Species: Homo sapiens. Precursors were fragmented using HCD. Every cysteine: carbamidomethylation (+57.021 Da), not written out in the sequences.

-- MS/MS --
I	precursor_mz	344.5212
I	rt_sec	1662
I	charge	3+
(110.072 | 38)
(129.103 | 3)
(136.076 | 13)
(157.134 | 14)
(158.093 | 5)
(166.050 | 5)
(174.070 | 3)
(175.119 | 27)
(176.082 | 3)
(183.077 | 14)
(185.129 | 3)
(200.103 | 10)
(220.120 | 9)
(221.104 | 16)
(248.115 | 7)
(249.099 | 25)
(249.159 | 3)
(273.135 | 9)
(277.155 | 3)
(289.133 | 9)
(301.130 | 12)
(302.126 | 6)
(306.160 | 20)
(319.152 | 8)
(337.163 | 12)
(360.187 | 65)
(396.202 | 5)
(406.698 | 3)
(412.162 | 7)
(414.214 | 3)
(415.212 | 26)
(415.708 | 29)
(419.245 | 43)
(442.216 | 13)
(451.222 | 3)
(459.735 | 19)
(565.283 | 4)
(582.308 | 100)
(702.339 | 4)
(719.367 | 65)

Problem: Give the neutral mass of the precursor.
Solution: M = (m/z − 1.00728) × 3 = 1030.542 Da.

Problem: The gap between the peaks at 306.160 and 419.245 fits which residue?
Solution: gap=113.085; residue=leucine or isoleucine (L/I); residue mass=113.084

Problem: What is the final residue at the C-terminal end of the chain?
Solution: Arginine [R].

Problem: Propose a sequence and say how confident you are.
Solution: LAQHYLMR
Confidence: 99%

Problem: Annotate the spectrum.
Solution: 110.072 = immonium H; 136.076 = immonium Y; 157.134 = a2; 158.093 = y1-NH3; 175.119 = y1; 185.129 = b2; 200.103 = int. AQ; 249.159 = int. YL-CO; 273.135 = int. HY-CO; 277.155 = int. YL; 289.133 = y2-NH3; 301.130 = int. HY; 306.160 = y2; 337.163 = int. AQH; 360.187 = y5++; 414.214 = int. HYL; 415.708 = y6-NH3++; 419.245 = y3; 451.222 = y7-NH3++; 459.735 = y7++; 565.283 = y4-NH3; 582.308 = y4; 702.339 = y5-NH3; 719.367 = y5

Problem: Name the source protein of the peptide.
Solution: T-complex protein 1 subunit gamma (CCT3, P49368), residues 299 to 306.

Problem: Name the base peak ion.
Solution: m/z 582.308 represents y4, namely the last 4 residues (YLMR), charge 1+.

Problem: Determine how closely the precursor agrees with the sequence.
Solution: With a calculated m/z of 344.5200, the error comes to +3.4 ppm.